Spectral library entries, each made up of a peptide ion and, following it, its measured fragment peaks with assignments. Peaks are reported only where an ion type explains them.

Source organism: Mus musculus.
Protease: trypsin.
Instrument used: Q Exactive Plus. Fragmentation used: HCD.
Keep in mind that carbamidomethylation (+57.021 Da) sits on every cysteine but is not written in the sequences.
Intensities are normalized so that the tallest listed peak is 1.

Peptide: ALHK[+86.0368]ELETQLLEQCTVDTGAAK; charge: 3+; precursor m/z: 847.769
    peak 101.0707 0.40 [imm Q]
    peak 102.0548 0.19 [imm E]
    peak 110.0712 0.22 [imm H]
    peak 129.0658 0.24 [int GA]
    peak 129.1020 0.21 [y1-H2O]
    peak 147.1127 0.21 [y1]
    peak 159.0764 0.23 [int TG]
    peak 212.1031 0.22 [int TQ-H2O]
    peak 215.1395 0.17 [int EL-CO]
    peak 218.1505 0.29 [y2]
    peak 230.1155 0.72 [int TQ]
    peak 242.1495 0.15 [int QL]
    peak 243.1340 0.20 [int EL]
    peak 262.0876 0.16 [int CT]
    peak 322.1879 0.28 [b3]
    peak 343.1981 0.20 [int TQL]
    peak 346.2087 0.43 [y4]
    peak 447.2591 0.64 [y5]
    peak 454.2461 0.21 [b7 2+]
    peak 495.7693 0.31 [b8-H2O 2+]
    peak 504.7753 0.48 [b8 2+]
    peak 516.7441 0.18 [y10-H2O 2+]
    peak 536.3212 0.36 [b4]
    peak 559.7949 0.27 [b9-H2O 2+]
    peak 562.2850 0.75 [y6]
    peak 568.8029 0.23 [b9 2+]
    peak 625.3488 0.24 [b10 2+]
    peak 661.3604 0.32 [y7]
    peak 665.3661 0.60 [b5]
    peak 762.4031 0.57 [y8]
    peak 778.4489 0.56 [b6]
    peak 905.4095 0.15 [y9-NH3]
    peak 907.4867 1.00 [b7]
    peak 922.4274 0.58 [y9]
    peak 990.5259 0.40 [b16 2+]
    peak 1008.5319 0.30 [b8]
    peak 1032.4957 0.16 [y10-H2O]
    peak 1033.4636 0.34 [y10-NH3]
    peak 1050.4922 0.22 [y10]
    peak 1118.5903 0.32 [b9-H2O]
    peak 1119.5780 0.17 [b9-NH3]
    peak 1136.6029 0.73 [b9]
    peak 1161.5276 0.19 [y11-H2O]
    peak 1179.5271 0.65 [y11]
    peak 1249.6672 0.53 [b10]
    peak 1292.6254 0.16 [y12]
Est. probability: 90%